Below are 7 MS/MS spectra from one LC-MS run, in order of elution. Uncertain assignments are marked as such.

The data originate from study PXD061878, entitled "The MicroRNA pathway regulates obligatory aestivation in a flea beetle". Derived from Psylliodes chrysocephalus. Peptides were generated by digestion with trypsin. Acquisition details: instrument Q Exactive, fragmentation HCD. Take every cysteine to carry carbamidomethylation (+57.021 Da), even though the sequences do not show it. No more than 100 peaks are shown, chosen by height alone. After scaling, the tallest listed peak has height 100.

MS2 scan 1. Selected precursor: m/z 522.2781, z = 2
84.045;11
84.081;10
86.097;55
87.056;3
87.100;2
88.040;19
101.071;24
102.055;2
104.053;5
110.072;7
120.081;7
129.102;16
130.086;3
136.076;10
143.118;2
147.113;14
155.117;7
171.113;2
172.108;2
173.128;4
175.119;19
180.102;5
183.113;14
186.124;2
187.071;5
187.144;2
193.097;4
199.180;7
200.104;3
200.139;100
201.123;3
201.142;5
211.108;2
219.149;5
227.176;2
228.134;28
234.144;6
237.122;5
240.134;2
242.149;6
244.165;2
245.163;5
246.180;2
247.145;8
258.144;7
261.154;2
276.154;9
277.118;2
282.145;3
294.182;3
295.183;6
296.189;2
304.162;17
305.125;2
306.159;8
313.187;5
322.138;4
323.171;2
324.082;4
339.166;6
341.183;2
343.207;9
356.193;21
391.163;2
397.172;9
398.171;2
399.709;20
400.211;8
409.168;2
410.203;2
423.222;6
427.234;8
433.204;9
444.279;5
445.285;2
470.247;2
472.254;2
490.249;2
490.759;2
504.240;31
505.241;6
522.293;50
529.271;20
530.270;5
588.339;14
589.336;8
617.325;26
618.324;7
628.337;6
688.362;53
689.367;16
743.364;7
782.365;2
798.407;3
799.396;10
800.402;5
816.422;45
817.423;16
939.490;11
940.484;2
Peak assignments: [(84.045, "Q-NH3 immonium"), (84.081, "K-NH3 immonium"), (86.097, "L/I immonium"), (87.056, "a1"), (87.100, "L/I immonium M+1"), (88.040, "D immonium"), (101.071, "Q immonium"), (129.102, "y1-H2O"), (130.086, "y1-NH3"), (147.113, "y1"), (187.071, "int. DA"), (200.139, "a2"), (201.142, "a2 M+1"), (211.108, "b2-NH3"), (228.134, "b2"), (242.149, "int. LQ"), (261.154, "y2"), (339.166, "b3-NH3"), (356.193, "b3"), (399.709, "y7-H2O^2"), (400.211, "y7-H2O^2 M+1"), (688.362, "y6"), (689.367, "y6 M+1"), (798.407, "y7-H2O"), (799.396, "y7-NH3"), (800.402, "y7-NH3 M+1"), (816.422, "y7"), (817.423, "y7 M+1")]
Sequence: NLQQDALNK - very weak
Measured neutral mass: 1042.542 Da

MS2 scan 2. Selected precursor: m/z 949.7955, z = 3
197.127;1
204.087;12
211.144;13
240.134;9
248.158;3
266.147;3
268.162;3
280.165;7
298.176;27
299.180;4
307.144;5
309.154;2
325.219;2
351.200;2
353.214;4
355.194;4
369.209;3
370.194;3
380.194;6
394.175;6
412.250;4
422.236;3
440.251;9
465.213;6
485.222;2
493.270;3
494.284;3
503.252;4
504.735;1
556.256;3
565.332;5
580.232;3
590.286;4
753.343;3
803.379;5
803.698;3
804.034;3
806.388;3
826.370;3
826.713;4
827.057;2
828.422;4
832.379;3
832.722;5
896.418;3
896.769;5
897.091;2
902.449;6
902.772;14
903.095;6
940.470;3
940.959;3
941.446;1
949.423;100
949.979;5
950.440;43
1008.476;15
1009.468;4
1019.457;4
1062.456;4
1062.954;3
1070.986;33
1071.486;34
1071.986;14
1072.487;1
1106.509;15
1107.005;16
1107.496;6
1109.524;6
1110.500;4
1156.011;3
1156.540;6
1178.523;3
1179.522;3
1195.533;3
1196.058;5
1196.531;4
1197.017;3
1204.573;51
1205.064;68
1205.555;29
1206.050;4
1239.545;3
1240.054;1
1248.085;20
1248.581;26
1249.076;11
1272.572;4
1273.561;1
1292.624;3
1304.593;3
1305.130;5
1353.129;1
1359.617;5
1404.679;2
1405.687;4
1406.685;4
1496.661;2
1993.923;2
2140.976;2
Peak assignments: none
Sequence: unidentified
Measured neutral mass: 2846.365 Da

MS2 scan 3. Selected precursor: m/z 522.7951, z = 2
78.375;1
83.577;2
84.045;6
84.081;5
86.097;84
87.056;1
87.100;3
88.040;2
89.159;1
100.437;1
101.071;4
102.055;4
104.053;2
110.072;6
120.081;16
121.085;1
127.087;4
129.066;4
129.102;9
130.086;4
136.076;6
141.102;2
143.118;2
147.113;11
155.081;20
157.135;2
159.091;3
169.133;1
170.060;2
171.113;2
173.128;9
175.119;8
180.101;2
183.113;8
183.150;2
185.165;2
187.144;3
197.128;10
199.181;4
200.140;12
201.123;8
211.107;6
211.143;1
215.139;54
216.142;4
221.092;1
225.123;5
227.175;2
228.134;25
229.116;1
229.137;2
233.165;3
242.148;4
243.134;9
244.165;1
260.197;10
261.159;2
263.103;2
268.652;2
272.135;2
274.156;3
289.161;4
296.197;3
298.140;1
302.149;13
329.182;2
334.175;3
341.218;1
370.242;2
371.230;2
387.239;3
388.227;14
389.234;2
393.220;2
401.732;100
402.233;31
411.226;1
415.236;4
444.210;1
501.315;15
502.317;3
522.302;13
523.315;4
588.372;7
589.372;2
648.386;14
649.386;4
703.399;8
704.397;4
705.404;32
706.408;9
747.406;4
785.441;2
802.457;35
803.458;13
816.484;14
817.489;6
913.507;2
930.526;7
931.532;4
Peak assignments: [(84.045, "E-H2O immonium"), (86.097, "L/I immonium"), (87.056, "N immonium"), (87.100, "L/I immonium M+1"), (102.055, "a1"), (120.081, "F immonium"), (121.085, "F immonium M+1"), (127.087, "int. PG-CO"), (155.081, "int. PG"), (175.119, "y1"), (183.150, "int. IP-CO"), (211.143, "int. IP"), (215.139, "a2"), (216.142, "a2 M+1"), (225.123, "b2-H2O"), (233.165, "int. FI-CO"), (243.134, "b2"), (261.159, "int. FI"), (272.135, "y2-NH3"), (289.161, "y2"), (302.149, "int. PGF"), (388.227, "y3"), (389.234, "y3 M+1"), (393.220, "y7-NH3^2"), (401.732, "y7^2"), (402.233, "y7^2 M+1"), (415.236, "int. IPGF"), (501.315, "y4"), (502.317, "y4 M+1"), (648.386, "y5"), (649.386, "y5 M+1"), (705.404, "y6"), (706.408, "y6 M+1"), (802.457, "y7"), (803.458, "y7 M+1")]
Sequence: EIPGFIVNR - very strong
Measured neutral mass: 1043.576 Da
Likely also present: INLDSIQLK (2+), giving y1 147.113, b2 228.134, y2 260.197, b3 341.218, y5 588.372, y6 703.399, y7 816.484, y8 930.526

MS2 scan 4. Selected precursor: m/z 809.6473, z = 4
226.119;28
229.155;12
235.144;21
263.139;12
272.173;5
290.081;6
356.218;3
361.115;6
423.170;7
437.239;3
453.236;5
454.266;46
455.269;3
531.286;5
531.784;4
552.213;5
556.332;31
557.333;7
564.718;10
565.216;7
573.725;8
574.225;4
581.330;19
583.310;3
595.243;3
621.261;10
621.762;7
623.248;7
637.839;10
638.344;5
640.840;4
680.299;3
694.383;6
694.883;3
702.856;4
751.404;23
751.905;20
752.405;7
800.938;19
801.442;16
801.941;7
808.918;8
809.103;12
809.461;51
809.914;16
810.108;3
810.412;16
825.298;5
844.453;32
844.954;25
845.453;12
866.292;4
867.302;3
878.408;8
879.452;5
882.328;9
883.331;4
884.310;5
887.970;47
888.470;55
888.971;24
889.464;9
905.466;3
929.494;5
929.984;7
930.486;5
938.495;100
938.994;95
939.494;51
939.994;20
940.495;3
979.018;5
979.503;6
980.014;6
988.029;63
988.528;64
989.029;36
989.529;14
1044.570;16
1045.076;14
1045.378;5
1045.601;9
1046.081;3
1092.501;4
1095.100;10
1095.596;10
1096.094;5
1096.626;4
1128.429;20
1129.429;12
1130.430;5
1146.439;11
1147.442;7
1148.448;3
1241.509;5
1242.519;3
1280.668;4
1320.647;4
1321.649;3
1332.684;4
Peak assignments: none
Sequence: unknown
Measured neutral mass: 3234.560 Da

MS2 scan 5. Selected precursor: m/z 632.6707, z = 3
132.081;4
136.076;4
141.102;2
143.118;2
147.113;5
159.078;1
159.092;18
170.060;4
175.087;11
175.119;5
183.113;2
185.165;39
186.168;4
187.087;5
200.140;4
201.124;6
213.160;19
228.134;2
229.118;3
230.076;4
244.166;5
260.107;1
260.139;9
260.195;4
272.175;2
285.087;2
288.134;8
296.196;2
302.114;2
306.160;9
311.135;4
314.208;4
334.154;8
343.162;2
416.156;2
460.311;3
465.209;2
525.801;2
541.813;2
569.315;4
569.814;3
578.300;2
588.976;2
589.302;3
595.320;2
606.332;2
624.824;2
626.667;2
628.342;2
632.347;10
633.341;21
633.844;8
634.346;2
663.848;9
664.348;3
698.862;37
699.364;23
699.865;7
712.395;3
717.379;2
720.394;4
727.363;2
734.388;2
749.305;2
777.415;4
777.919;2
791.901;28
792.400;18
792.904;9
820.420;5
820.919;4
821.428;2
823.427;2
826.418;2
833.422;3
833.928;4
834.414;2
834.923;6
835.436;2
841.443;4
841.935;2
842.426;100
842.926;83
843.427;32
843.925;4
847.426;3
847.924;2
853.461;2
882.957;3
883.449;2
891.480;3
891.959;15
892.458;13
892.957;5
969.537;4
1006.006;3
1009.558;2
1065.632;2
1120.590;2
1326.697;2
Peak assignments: [(136.076, "Y immonium"), (159.092, "W immonium"), (175.119, "y1"), (183.113, "int. VT-H2O"), (185.165, "a2"), (186.168, "a2 M+1"), (201.124, "int. VT"), (213.160, "b2"), (260.107, "int. MQ"), (260.139, "int. TW-CO"), (288.134, "int. TW"), (296.196, "b3-H2O"), (314.208, "b3"), (525.801, "y8^2"), (569.315, "y9^2"), (569.814, "y9^2 M+1"), (595.320, "y5"), (624.824, "y10-NH3^2"), (626.667, "prec-H2O^3"), (698.862, "y11^2"), (699.364, "y11^2 M+1"), (699.865, "y11^2 M+2"), (734.388, "y6-NH3"), (791.901, "y12^2"), (792.400, "y12^2 M+1"), (792.904, "y12^2 M+2"), (833.422, "y13-H2O^2"), (833.928, "y13-H2O^2 M+1"), (842.426, "y13^2"), (842.926, "y13^2 M+1"), (843.427, "y13^2 M+2"), (843.925, "y13^2 M+3"), (882.957, "y14-H2O^2"), (891.959, "y14^2"), (892.458, "y14^2 M+1"), (892.957, "y14^2 M+2"), (1120.590, "y9-NH3")]
Sequence: IVTWMQSWIRGYLSR - very strong
Measured neutral mass: 1894.990 Da
Likely also present: FWWDNLDNIDEIKEHDSILK (4+), giving y1 147.113, y2 260.195, b2 334.154, y4 460.311, y6 712.395, b5 749.305, y7 841.443, y8 969.537, y11 1326.697

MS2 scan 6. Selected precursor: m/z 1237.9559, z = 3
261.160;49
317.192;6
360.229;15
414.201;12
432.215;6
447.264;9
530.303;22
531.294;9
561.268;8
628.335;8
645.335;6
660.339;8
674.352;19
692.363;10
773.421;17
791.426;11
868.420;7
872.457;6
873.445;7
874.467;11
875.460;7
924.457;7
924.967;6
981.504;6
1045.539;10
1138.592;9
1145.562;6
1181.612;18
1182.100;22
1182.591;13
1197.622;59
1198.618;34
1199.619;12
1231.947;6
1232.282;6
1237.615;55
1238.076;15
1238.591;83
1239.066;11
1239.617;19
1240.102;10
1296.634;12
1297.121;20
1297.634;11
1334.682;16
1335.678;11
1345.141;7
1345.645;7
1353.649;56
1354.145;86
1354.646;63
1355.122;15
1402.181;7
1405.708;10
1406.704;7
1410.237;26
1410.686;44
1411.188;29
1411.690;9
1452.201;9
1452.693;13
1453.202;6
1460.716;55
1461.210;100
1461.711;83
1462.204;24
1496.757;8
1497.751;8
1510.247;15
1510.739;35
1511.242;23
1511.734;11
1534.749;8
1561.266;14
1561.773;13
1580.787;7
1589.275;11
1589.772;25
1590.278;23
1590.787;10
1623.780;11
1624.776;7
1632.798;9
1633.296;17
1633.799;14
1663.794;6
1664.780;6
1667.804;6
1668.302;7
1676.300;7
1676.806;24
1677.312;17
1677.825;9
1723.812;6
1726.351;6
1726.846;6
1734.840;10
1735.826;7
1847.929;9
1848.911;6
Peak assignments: none
Sequence: none found
Measured neutral mass: 3710.846 Da

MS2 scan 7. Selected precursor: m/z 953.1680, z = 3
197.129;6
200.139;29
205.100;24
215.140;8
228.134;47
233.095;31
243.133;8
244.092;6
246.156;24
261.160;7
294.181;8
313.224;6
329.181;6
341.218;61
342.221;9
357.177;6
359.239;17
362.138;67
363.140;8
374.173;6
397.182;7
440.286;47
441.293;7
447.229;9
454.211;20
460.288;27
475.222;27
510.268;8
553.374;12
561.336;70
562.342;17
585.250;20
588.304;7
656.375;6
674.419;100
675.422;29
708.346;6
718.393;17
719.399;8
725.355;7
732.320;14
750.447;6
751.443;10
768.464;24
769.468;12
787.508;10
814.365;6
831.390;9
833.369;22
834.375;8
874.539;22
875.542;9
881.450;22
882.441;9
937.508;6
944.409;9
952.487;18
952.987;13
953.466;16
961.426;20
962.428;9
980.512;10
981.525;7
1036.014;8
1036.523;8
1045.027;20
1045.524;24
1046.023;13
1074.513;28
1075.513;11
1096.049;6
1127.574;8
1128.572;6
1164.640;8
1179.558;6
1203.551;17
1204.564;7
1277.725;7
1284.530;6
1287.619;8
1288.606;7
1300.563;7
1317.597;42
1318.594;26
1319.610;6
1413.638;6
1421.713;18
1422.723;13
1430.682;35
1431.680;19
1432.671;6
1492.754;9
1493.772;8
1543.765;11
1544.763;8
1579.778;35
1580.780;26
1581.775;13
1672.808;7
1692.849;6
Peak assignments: none
Sequence: no reliable match
Measured neutral mass: 2856.482 Da